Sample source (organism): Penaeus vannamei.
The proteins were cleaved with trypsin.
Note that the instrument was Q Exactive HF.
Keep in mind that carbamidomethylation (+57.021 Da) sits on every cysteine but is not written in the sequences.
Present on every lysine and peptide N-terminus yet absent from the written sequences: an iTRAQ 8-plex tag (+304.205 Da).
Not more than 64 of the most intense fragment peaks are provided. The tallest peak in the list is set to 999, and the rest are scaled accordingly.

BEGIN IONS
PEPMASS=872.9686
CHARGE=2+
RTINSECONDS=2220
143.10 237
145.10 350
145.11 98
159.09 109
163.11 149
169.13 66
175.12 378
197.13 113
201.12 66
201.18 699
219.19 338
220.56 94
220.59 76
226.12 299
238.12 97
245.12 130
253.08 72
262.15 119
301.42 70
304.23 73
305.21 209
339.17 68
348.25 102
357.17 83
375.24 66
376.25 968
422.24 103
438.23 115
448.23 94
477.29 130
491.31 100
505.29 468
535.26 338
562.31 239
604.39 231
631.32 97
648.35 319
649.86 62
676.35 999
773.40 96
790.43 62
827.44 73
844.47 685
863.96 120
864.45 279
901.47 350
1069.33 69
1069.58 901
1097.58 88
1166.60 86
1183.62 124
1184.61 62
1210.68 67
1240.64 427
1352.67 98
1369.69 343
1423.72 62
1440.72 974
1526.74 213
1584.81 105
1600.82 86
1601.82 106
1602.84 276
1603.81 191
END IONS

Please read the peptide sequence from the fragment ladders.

The 2+ precursor ion, m/z 872.9686, has neutral mass 1743.923 Da.

The y ions, taken from the C-terminus, build up from water plus a proton (19.018):
y1 175.12: +156.10 = R
y2 262.15: +87.03 = S
y3 448.23: +186.08 = W
y4 535.26: +87.03 = S
y5 648.35: +113.09 = L/I
y7 844.47: +196.12 = a gap that may be P + V (this step gives no order)
y9 1069.58: +225.11 = a gap that may be P + Q (this step gives no order)
y10 1183.62: +114.04 = N
y11 1240.64: +57.02 = G
y12 1369.69: +129.05 = E
From: last y ion; to: whole peptide (MH+); difference: 375.24 = A with the terminal +304.21

From the N-terminus, the b series, with one proton (1.007) as its origin:
b1 376.25: +375.24 = A with the terminal +304.21
b2 505.29: +129.04 = E
b3 562.31: +57.02 = G
b4 676.35: +114.04 = N
b5 773.40: +97.05 = P
b6 901.47: +128.07 = Q
b8 1097.58: +196.11 = a gap that may be P + V (this step gives no order)
b9 1210.68: +113.10 = L/I

So far the sequence reads AEGNPQ(196.11 Da)LSWSR, with masses in place of the unread parts. L stands for leucine or isoleucine, which have the same mass.

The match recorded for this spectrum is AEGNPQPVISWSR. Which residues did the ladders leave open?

- PV: calculated 196.121, observed 196.11
Total: 1743.921 Da calculated, 1743.923 Da from the precursor.

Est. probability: 99%
Matched peaks: [(175.12, "y1 +R"), (262.15, "y2 +S"), (448.23, "y3 +W"), (535.26, "y4 +S"), (648.35, "y5 +I"), (844.47, "y7 +PV"), (1069.58, "y9 +PQ"), (1183.62, "y10 +N"), (1240.64, "y11 +G"), (1369.69, "y12 +E"), (376.25, "b1 +A"), (505.29, "b2 +E"), (562.31, "b3 +G"), (676.35, "b4 +N"), (773.40, "b5 +P"), (901.47, "b6 +Q"), (1097.58, "b8 +PV"), (1210.68, "b9 +I"), (245.12, "y2-NH3"), (631.32, "y5-NH3"), (827.44, "y7-NH3"), (1166.60, "y10-NH3"), (1352.67, "y12-NH3"), (348.25, "a1"), (477.29, "a2"), (863.96, "p-H2O++"), (864.45, "p-NH3++"), (169.13, "internal-PV-CO"), (197.13, "internal-PV"), (201.12, "internal-IS"), (226.12, "internal-PQ"), (422.24, "internal-PQPV"), (159.09, "Imm-W")]